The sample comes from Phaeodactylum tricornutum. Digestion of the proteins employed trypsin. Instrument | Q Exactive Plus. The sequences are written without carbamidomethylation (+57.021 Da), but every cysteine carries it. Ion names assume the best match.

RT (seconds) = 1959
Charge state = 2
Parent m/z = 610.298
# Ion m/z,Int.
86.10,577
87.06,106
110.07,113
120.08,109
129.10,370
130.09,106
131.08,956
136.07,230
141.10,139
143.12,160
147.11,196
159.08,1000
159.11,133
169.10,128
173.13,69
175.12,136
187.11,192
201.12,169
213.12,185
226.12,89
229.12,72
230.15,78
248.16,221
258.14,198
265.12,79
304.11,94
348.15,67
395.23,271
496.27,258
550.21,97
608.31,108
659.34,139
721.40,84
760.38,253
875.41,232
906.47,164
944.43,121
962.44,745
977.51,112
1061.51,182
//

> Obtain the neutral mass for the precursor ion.
1218.581 Da, the result of (m/z minus 1.00728) times 2.

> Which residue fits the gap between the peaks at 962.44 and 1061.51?
The gap equals 99.07 and corresponds to valine (V), which has a residue mass of 99.07.

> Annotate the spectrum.
147.11 = y1, 248.16 = y2, 395.23 = y3, 496.27 = y4, 659.34 = y5, 760.38 = y6, 875.41 = y7, 962.44 = y8, 1061.51 = y9, 159.08 = b2, 258.14 = b3, 129.10 = y1-H2O, 130.09 = y1-NH3, 944.43 = y8-H2O, 131.08 = a2, 230.15 = a3, 159.11 = internal-VS-CO, 169.10 = internal-VS-H2O, 187.11 = internal-VS, 265.12 = internal-TY, 304.11 = internal-SDT, 120.08 = Imm-F, 136.07 = Imm-Y

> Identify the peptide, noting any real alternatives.
SAVSDTYTFTK
Posterior probability: 99%

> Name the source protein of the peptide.
Uncharacterized protein (PTTT1_LOCUS9834, A0A8J9SQT4), residues 36 to 46.

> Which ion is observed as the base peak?
The identity of the m/z 159.08 peak is b2: the first 2 residues (SA), charge 1+.